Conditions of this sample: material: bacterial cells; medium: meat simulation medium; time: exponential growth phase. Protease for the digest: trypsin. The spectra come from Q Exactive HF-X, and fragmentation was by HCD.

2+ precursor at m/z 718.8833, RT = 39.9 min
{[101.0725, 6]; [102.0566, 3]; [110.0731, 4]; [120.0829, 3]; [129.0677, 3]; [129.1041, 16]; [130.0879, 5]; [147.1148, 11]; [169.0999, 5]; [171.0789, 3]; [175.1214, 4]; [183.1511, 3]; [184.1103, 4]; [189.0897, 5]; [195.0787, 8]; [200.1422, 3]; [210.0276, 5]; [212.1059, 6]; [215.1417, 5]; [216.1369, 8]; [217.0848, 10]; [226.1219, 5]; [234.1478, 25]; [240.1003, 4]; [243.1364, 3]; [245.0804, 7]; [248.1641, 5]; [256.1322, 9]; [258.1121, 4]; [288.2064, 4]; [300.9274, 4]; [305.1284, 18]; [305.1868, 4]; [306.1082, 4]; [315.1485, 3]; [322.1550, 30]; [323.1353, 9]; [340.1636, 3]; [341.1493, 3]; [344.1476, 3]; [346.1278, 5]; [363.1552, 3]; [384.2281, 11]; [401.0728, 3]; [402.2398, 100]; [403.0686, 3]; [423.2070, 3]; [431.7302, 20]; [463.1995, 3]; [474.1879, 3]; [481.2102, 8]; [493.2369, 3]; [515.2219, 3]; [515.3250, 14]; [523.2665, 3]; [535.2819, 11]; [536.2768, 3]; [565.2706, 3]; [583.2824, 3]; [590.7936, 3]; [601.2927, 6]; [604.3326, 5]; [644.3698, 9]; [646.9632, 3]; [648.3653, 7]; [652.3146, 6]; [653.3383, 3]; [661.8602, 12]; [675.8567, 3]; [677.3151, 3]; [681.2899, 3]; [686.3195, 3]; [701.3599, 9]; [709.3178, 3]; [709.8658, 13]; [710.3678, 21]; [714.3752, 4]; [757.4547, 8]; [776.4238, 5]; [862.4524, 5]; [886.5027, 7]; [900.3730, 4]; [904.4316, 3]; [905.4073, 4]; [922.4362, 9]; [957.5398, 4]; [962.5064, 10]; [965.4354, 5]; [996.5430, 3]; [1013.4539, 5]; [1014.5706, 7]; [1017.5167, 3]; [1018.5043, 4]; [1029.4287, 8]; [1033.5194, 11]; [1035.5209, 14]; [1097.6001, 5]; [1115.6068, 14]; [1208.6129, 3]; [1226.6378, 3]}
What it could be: {"NPQT(-18.01)GAEIEIPASK": "55%", "something else": "45%"}
What each peak is:
m/z 101.0725: Q immonium
m/z 102.0566: E immonium
m/z 129.0677: int(GA)
m/z 129.1041: y1-H2O
m/z 130.0879: y1-NH3
m/z 147.1148: y1
m/z 169.0999: int(PA)
m/z 184.1103: a2
m/z 195.0787: b2-NH3
m/z 212.1059: b2
m/z 215.1417: int(EI-CO)
m/z 216.1369: y2-H2O
m/z 226.1219: int(PQ)
m/z 234.1478: y2
m/z 240.1003: int(GAE-H2O)
m/z 243.1364: int(EI)
m/z 256.1322: int(PAS)
m/z 258.1121: int(GAE)
m/z 305.1868: y3
m/z 322.1550: b3-H2O
m/z 323.1353: b3-NH3
m/z 340.1636: b3
m/z 341.1493: int(T(-18.01)GAE)
m/z 384.2281: y4-H2O
m/z 402.2398: y4
m/z 423.2070: b4
m/z 463.1995: b5-NH3
m/z 515.3250: y5
m/z 604.3326: y12-H2O²⁺
m/z 644.3698: y6
m/z 661.8602: y13²⁺
m/z 710.3678: p-NH3²⁺
m/z 757.4547: y7
m/z 886.5027: y8
m/z 904.4316: b9-H2O
m/z 905.4073: b9-NH3
m/z 922.4362: b9
m/z 957.5398: y9
m/z 996.5430: y10-H2O
m/z 1017.5167: b10-H2O
m/z 1018.5043: b10-NH3
m/z 1035.5209: b10
m/z 1097.6001: y11